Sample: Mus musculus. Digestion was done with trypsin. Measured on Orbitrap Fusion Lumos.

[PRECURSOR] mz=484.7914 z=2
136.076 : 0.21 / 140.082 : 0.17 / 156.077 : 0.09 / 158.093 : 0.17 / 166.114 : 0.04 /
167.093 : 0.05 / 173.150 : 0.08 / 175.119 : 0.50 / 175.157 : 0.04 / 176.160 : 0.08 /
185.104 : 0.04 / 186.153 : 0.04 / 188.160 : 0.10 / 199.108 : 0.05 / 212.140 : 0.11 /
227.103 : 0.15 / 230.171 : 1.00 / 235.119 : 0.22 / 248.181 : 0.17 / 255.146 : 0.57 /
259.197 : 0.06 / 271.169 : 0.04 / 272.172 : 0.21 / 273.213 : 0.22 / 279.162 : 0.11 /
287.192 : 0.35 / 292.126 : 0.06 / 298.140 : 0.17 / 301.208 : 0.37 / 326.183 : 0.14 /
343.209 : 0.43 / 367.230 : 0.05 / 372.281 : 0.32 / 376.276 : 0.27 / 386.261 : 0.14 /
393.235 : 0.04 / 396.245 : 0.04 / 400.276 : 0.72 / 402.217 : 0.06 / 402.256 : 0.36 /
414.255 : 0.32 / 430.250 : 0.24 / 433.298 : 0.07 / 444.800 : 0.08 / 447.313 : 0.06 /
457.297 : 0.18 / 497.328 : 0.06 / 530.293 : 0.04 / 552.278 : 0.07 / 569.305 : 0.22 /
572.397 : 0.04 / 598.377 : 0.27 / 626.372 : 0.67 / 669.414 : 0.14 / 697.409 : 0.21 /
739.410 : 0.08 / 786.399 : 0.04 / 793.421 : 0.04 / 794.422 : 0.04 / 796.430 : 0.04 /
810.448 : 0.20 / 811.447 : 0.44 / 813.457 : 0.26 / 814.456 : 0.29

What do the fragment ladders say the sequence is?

Precursor neutral mass is 967.568 Da (m/z 484.7914, charge state 2+).

Take water plus a proton (19.018) as the start and read the y series from the C-terminus:
y1 175.119: +156.101 = R
y2 272.172: +97.053 = P
y3 343.209: +71.037 = A
y5 569.305: +226.096 = tentatively E + P, order unknown
End of the y ladder to MH+: 399.27 = tentatively A + V, or G + L/I, after taking off the terminal +229.16, order unknown

For the b series, read from the N-terminus and start from a proton (1.007):
b1 287.192: +286.185 = G with the terminal +229.16
b2 400.276: +113.084 = L/I
b3 497.328: +97.052 = P
b4 626.372: +129.044 = E
b5 697.409: +71.037 = A
Subtracting water and the last b ion from MH+: 253.16 = tentatively P + R, order unknown

The peptide comes out as [TMT6plex]-GLPEAPR, calculated mass 967.565 Da. The mass differences alone cannot distinguish L from I.

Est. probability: 99%
Identified fragments:
230.171: whole tag
400.276: b2
626.372: b4
255.146: y2-NH3
175.119: y1
343.209: y3
287.192: b1
372.281: a2
598.377: a4
569.305: y5
697.409: b5
272.172: y2
158.093: y1-NH3
298.140: internal-PEA
669.414: a5
326.183: y3-NH3
552.278: y5-NH3
259.197: a1
497.328: b3